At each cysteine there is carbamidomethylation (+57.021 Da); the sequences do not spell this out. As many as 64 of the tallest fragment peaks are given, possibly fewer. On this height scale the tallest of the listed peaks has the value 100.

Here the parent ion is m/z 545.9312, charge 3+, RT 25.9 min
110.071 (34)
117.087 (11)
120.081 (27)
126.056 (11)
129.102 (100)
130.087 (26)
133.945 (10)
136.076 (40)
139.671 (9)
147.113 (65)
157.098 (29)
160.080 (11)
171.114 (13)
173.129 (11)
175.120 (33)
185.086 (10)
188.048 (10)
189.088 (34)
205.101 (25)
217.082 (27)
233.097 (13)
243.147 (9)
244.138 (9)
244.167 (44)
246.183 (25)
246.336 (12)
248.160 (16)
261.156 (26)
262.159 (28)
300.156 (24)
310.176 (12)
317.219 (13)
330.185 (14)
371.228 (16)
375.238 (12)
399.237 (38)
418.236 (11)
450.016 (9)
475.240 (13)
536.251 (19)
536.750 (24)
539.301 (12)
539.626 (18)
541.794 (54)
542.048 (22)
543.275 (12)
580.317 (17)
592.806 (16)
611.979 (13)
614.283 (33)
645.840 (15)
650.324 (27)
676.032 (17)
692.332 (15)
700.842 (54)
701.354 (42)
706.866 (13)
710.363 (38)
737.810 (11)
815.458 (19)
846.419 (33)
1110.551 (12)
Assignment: SEEMHRLTENVYK
Confidence: almost certain, 99%
Mods: none
Chemical formula: C69H110N20O24S
Calculated monoisotopic mass: 1634.7723 Da
Bond coverage: 6 of 12
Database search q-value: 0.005
Order not shown by the fragments: S1-E2, H5-N10
Matched peaks: 129.102 y1-18; 147.113 y1; 701.354 y11-18^2; 136.076 Imm-Y; 710.363 y11^2; 189.088 a2; 110.071 Imm-H; 614.283 b10^2; 217.082 b2; 130.087 y1-17; 580.317 y9^2; 645.840 y10^2; 310.176 y2

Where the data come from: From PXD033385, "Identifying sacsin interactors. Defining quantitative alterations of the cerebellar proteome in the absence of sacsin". The study's record names Homo sapiens and Mus musculus. Sample conditions: strain: C57BL/6; material: cerebellum; genotype: wild type; extract: whole tissue lysate (8 M urea); method: Orbitrap Exploris 480. Protease used: trypsin. The spectra were recorded with HCD fragmentation.